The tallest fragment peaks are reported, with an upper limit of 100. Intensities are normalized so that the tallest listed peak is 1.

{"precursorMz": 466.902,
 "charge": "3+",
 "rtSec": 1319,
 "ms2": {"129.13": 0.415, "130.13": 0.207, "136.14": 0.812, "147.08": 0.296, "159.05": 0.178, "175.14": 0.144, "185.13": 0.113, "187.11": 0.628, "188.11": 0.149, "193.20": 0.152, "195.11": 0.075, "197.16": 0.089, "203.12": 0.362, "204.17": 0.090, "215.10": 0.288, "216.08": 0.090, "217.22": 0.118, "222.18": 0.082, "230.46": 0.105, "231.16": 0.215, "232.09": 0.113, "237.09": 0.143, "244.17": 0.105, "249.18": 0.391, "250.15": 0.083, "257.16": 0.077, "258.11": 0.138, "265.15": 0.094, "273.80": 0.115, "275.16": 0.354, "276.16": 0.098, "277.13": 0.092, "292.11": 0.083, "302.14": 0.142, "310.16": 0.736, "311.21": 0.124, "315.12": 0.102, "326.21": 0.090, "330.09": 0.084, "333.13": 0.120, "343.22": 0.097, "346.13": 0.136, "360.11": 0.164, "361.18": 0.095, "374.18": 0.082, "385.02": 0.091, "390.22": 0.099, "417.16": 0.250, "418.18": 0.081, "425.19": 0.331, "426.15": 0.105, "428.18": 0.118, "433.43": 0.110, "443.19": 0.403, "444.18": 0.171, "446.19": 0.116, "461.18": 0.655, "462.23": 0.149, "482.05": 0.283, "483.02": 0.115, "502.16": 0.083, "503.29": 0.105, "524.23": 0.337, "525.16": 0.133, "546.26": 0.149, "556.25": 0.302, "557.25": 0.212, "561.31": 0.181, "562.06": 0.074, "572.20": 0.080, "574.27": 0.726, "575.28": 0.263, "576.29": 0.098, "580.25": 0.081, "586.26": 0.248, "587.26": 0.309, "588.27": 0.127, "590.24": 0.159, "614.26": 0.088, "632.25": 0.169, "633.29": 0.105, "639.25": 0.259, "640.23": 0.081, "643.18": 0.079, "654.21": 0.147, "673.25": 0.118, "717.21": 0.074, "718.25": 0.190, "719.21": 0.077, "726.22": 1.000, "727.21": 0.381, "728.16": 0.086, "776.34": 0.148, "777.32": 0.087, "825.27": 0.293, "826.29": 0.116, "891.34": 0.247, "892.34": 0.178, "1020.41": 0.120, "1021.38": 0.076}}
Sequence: KCQTLVSDVDYK
Confidence in the match: very high
Molecular formula: C60H99N15O21S; Matched intensity: 41%; Backbone bonds with an ion: 9 of 11; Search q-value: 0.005; Source protein: Nebulin (NEB, P20929); Protein's organism: Homo sapiens; Measured neutral mass: 1397.684 Da
Peak assignments: y6 at 726.22; imm Y at 136.14; y2 at 310.16; b5 at 574.27; y1-18 at 129.13; b4-18 at 443.19; y6 isotope at 727.21; y4 at 524.23; y3 at 425.19; b5-18 at 556.25; y1 at 147.08; y7 at 825.27; b2-17 at 215.10; b5 isotope at 575.28; y5 at 639.25; b4^2+ at 231.16; b3 at 360.11; y4 isotope at 525.16; b6 at 673.25; y7 isotope at 826.29; y3 isotope at 426.15; y2-18 at 292.11; y5 isotope at 640.23

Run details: The biological source of the sample is Homo sapiens. Sample details: material: skeletal muscle biopsy; clinical group: healthy (no neuromuscular disorder); extract: whole tissue protein lysate, tryptic digest. The digesting enzyme was trypsin. Instrument: Orbitrap Fusion Lumos (fragmentation by HCD). Fragment tolerance: 0.5 m/z.